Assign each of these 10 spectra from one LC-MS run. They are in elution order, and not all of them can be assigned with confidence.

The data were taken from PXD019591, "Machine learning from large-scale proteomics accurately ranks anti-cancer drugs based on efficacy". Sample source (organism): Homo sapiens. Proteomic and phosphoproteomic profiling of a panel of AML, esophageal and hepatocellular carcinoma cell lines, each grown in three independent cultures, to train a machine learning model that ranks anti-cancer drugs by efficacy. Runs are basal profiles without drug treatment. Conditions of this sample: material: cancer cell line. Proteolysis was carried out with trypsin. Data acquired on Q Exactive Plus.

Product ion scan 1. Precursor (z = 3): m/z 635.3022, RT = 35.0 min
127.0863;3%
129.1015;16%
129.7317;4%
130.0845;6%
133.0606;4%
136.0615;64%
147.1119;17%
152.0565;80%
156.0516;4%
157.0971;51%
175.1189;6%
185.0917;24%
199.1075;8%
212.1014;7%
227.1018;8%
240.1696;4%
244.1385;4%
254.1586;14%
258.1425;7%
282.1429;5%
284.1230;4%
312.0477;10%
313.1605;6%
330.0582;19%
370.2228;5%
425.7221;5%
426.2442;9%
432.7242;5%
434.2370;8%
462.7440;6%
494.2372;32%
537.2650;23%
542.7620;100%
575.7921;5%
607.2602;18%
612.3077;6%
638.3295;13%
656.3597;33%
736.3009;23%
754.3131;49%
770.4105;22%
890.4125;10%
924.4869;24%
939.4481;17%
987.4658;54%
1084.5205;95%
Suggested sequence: RSS[+79.9663]ITEPEGPNGPNIQK
ID confidence: 90%
Other contenders: RS[+79.9663]SITEPEGPNGPNIQK (5%)
The fragments leave the site open.
Observed mass: 1902.885 Da
Order taken from the database: R1-S2, S3-E6, P7-E8, G12-Q16
Ions assigned for the leading candidate:
mz,ion
147.1119,y1 +K
656.3597,y6
770.4105,y7 +N
434.2370,y8^2 +P
924.4869,y9 +G
462.7440,y9^2
575.7921,y11^2 +PE
244.1385,b2 +RS
754.3131,b6
129.1015,y1-H2O
130.0845,y1-NH3
258.1425,y2-NH3
425.7221,y8-NH3^2
313.1605,b3-H3PO4
426.2442,b4-H3PO4
607.2602,b5-H2O
736.3009,b6-H2O
939.4481,b9-H3PO4
284.1230,PEG internal

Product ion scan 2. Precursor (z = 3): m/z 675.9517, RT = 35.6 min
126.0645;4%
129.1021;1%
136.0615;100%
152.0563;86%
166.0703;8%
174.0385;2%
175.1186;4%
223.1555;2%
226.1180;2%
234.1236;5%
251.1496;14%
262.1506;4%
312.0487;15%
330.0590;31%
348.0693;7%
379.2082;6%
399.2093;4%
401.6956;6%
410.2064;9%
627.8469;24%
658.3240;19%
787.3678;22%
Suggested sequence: LHQLS[+79.9663]GS[+79.9663]DQLESTAHSR
ID confidence: 90%
Observed mass: 2024.833 Da
Order taken from the database: L1-H2, L4-L10, S12-A14
Ions assigned:
mz,ion
175.1186,y1 +R
262.1506,y2 +S
399.2093,y3 +H
658.3240,y6 +STA
787.3678,y7 +E
251.1496,b2 +LH
379.2082,b3 +Q
223.1555,a2

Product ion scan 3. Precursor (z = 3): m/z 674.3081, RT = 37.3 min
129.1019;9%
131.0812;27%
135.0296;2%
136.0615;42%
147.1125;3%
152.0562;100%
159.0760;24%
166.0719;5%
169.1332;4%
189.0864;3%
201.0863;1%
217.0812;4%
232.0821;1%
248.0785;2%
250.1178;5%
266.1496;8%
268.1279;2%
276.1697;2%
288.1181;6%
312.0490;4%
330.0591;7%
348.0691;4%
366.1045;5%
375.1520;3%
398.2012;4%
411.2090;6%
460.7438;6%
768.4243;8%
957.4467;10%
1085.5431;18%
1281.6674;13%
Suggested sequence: SAESPTS[+79.9663]PVTSETGSTFKK
ID confidence: 65%
Other contenders: SAES[+79.9663]PTSPVTSETGSTFKK (10%); SAESPT[+79.9663]SPVTSETGSTFKK (10%)
The fragments leave the site open.
Observed mass: 2019.902 Da
Ions assigned for the leading candidate:
mz,ion
147.1125,y1 +K
768.4243,y7
1085.5431,y10 +TSE
1281.6674,y12 +PV
159.0760,b2 +SA
288.1181,b3 +E
375.1520,b4 +S
129.1019,y1-H2O
131.0812,a2
366.1045,PTS[+79.9663] internal

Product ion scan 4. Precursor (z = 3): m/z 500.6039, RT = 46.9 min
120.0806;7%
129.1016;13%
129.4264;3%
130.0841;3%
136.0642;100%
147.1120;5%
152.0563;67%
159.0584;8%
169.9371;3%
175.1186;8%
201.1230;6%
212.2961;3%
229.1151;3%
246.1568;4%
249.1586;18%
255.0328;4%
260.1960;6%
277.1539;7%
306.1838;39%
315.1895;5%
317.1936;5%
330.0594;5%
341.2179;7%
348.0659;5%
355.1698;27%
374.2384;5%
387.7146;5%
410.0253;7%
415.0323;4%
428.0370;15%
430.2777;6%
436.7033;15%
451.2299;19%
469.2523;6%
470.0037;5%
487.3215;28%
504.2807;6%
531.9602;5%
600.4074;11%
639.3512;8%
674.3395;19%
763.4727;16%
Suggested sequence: RKS[+79.9663]DGIYIINLK
ID confidence: 95%
Observed mass: 1498.790 Da
Order taken from the database: R1-I6
Ions assigned:
mz,ion
147.1120,y1 +K
260.1960,y2 +L
374.2384,y3 +N
487.3215,y4 +I
600.4074,y5 +I
763.4727,y6 +Y
129.1016,y1-H2O
130.0841,y1-NH3
469.2523,b4-H3PO4
639.3512,b6-H3PO4

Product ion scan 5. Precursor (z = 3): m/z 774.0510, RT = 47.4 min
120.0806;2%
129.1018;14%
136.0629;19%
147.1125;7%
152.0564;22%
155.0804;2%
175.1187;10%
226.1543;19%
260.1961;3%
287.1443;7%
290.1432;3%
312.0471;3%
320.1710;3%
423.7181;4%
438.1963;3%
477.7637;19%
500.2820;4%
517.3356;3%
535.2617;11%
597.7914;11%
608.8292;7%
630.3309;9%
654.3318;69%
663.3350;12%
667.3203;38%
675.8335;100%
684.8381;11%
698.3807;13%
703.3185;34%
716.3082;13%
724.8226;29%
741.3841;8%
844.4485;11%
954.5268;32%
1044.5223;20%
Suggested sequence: S[+79.9663]QSHLPYFTPKPPQDSAVIK
ID confidence: 55%
Other contenders: SQS[+79.9663]HLPYFTPKPPQDSAVIK (30%)
The fragments leave the site open.
Observed mass: 2319.131 Da
Ions assigned for the leading candidate:
mz,ion
147.1125,y1 +K
260.1961,y2 +I
517.3356,y5 +SAV
954.5268,y9
477.7637,y9^2
844.4485,y15^2
129.1018,y1-H2O
535.2617,b5-H3PO4
741.3841,prec-H3PO4^3
120.0806,imm. F

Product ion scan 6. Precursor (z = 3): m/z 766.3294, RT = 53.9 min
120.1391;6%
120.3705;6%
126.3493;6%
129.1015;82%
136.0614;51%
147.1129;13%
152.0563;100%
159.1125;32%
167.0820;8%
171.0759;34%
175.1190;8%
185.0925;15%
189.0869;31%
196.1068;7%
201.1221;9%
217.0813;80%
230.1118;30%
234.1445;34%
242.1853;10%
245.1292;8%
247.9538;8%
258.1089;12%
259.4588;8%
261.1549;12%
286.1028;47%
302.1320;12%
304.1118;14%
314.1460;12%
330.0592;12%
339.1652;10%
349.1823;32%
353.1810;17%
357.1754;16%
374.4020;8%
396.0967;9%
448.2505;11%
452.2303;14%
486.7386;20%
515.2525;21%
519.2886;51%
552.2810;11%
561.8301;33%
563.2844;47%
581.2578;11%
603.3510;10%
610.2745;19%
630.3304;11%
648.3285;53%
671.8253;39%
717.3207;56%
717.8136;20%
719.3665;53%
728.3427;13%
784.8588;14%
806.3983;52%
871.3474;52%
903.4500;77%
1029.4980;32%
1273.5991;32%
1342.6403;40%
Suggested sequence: TDSVDLKS[+79.9663]PFGS[+79.9663]PSAEAVSSR
ID confidence: 99%
Observed mass: 2295.966 Da
Order taken from the database: T1-D2, V4-S12
Ions assigned:
mz,ion
175.1190,y1 +R
349.1823,y3 +SS
448.2505,y4 +V
519.2886,y5 +A
648.3285,y6 +E
719.3665,y7 +A
806.3983,y8 +S
903.4500,y9 +P
452.2303,y9^2
217.0813,b2 +TD
304.1118,b3 +S
486.7386,y10-H3PO4^2
1029.4980,y11-H3PO4
515.2525,y11-H3PO4^2
784.8588,y15-H3PO4^2
286.1028,b3-H2O
189.0869,a2
167.0820,PS-H2O internal
185.0925,PS internal
242.1853,LK internal
245.1292,PF internal
302.1320,DSV internal

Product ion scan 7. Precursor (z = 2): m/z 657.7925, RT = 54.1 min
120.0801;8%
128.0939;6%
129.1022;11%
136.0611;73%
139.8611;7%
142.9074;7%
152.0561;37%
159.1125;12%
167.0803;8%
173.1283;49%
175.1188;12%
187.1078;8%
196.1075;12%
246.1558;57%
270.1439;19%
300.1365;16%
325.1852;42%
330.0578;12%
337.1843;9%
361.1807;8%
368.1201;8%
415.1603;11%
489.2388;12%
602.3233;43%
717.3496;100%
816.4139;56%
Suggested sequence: S[+79.9663]LSMVDLQDAR
ID confidence: 55%
Other contenders: SLS[+79.9663]MVDLQDAR (45%)
The fragments leave the site open.
Observed mass: 1313.570 Da
Ions assigned for the leading candidate:
mz,ion
175.1188,y1 +R
246.1558,y2 +A
361.1807,y3 +D
489.2388,y4 +Q
602.3233,y5 +L
717.3496,y6 +D
816.4139,y7 +V
368.1201,b3 +S[+79.9663]LS
270.1439,b3-H3PO4

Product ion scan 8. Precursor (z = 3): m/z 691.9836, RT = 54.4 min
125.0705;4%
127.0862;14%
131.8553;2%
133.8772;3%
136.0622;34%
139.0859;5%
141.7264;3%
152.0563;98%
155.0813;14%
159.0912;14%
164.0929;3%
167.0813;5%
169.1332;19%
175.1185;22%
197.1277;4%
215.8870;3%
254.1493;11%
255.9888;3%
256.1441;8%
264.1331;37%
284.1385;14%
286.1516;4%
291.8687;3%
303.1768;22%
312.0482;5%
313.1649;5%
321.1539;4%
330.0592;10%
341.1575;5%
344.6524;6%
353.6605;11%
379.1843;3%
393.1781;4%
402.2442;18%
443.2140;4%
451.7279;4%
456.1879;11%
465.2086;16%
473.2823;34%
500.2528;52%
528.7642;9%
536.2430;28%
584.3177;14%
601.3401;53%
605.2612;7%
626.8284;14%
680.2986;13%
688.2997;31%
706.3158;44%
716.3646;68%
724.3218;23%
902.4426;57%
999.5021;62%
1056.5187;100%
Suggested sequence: S[+79.9663]PPGSGASTPVGPWDQAVQR
ID confidence: 95%
Observed mass: 2072.929 Da
Order taken from the database: S1-T9, P10-V11
Ions assigned:
mz,ion
175.1185,y1 +R
303.1768,y2 +Q
402.2442,y3 +V
473.2823,y4 +A
601.3401,y5 +Q
716.3646,y6 +D
902.4426,y7 +W
451.7279,y7^2
999.5021,y8 +P
500.2528,y8^2
1056.5187,y9 +G
528.7642,y9^2
626.8284,y11^2 +PV
286.1516,y2-NH3
584.3177,y5-NH3
443.2140,y7-NH3^2
167.0813,b2-H3PO4
264.1331,b3-H3PO4
321.1539,b4-H3PO4
465.2086,b6-H3PO4
536.2430,b7-H3PO4
724.3218,b9-H3PO4
127.0862,PG-CO internal
155.0813,PG internal
169.1332,PV-CO internal
197.1277,PV internal
254.1493,PVG internal
256.1441,PW-CO internal
284.1385,PW internal
341.1575,GPW internal
456.1879,GPWD internal
159.0912,imm. W

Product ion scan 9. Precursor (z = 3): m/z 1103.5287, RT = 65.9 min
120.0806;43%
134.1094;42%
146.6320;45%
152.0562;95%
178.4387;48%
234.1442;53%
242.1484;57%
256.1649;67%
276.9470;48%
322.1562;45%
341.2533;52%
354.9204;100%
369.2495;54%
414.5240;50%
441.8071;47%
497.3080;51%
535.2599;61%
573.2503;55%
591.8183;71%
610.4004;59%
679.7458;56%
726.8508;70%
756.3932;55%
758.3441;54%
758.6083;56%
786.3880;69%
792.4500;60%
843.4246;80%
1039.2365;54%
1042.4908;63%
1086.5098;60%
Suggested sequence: LAALQLMQQNASQLETPSSLENGGPSS[+79.9663]LESK
ID confidence: 55%
Other contenders: LAALQLMQQNASQLETPSSLENGGPS[+79.9663]SLESK (30%)
The fragments leave the site open.
Observed mass: 3307.564 Da
Ions assigned for the leading candidate:
mz,ion
234.1442,y2 +SK
256.1649,b3 +LAA
369.2495,b4 +L
497.3080,b5 +Q
610.4004,b6 +L
843.4246,y9-H3PO4
1086.5098,y11-H3PO4
341.2533,a4

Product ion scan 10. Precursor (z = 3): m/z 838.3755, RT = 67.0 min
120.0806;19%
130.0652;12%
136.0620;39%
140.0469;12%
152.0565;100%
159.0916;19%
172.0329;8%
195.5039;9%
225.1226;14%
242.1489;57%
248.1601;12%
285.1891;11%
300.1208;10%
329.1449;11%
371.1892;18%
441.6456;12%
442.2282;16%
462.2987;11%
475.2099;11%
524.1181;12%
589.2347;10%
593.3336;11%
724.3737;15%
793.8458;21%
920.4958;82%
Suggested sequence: LQEAPSSS[+79.9663]PDSWNNPVMMTLTK
ID confidence: 45%
Other contenders: LQEAPSSSPDS[+79.9663]WNNPVMMTLTK (20%); LQEAPSS[+79.9663]SPDSWNNPVMMTLTK (10%); LQEAPS[+79.9663]SSPDSWNNPVMMTLTK (10%)
The fragments leave the site open.
Observed mass: 2512.105 Da
Ions assigned for the leading candidate:
mz,ion
248.1601,y2 +TK
462.2987,y4 +TL
593.3336,y5 +M
724.3737,y6 +M
920.4958,y8 +PV
242.1489,b2 +LQ
371.1892,b3 +E
442.2282,b4 +A
225.1226,b2-NH3
300.1208,PDS internal
329.1449,QEA internal
159.0916,imm. W